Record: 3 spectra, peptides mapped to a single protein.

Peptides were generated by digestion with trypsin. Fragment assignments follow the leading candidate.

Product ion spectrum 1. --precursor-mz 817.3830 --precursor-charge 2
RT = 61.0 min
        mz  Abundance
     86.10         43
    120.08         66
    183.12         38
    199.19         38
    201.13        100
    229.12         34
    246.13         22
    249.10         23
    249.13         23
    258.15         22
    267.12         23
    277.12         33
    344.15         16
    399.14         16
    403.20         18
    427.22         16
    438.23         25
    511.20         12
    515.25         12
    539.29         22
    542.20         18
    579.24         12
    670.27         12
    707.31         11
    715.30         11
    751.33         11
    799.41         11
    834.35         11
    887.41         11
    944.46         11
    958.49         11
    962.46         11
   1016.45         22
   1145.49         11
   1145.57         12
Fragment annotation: y3 438.23, y4 539.29, y7 887.41, y8 1016.45, y9 1145.49, b2 229.12, y2-NH3 258.15, a2 201.13, imm F 120.08
First choice: EVLFEEANYTYQK - confident

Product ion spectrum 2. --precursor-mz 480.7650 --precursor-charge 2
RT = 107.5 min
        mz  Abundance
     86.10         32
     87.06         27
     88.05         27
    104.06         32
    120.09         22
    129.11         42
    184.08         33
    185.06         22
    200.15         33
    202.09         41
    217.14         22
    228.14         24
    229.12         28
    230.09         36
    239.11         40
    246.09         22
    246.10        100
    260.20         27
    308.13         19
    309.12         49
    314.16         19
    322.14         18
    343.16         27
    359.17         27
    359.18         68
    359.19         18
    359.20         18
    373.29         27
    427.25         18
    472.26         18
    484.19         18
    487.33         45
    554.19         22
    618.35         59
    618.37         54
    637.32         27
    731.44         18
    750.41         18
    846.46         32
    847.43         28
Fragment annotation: y2 260.20, y3 373.29, y4 487.33, y5 618.37, y6 731.44, y7 846.46, b2 230.09, b3 343.16, a2 202.09, p-NH3^2 472.26, int. LMN 359.18
First choice: NDLMNLLK - confident

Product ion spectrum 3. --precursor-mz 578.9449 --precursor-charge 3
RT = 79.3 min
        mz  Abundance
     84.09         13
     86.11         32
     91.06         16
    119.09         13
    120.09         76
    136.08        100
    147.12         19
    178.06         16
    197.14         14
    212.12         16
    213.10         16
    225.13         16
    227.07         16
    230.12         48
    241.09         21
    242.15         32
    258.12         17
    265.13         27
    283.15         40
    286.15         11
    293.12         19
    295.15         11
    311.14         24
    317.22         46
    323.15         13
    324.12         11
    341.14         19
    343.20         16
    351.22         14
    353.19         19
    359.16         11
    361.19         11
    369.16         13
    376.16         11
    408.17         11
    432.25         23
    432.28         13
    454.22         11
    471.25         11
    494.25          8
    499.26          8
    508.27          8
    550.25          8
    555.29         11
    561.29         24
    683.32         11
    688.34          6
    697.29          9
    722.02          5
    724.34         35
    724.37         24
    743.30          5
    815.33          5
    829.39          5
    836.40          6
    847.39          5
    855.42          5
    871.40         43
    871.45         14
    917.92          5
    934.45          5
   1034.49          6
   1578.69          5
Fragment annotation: y3 317.22, y4 432.25, y5 561.29, y6 724.34, y7 871.40, y8 1034.49, b2 230.12, b3 343.20, b4 471.25, b4-NH3 454.22, b6-H2O 683.32, b7-NH3 847.39, int. QET-H2O 341.14, int. QET 359.16
First choice: TQLQETYFYEDGLK - confident

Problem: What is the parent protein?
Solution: DNA gyrase subunit B (gyrB, P55992, Helicobacter pylori).

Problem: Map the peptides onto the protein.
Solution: TQLQETYFYEDGLK (210-223), NDLMNLLK (569-576), EVLFEEANYTYQK (662-674).

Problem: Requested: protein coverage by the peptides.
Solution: Sequence coverage: 35/773 residues, 5%.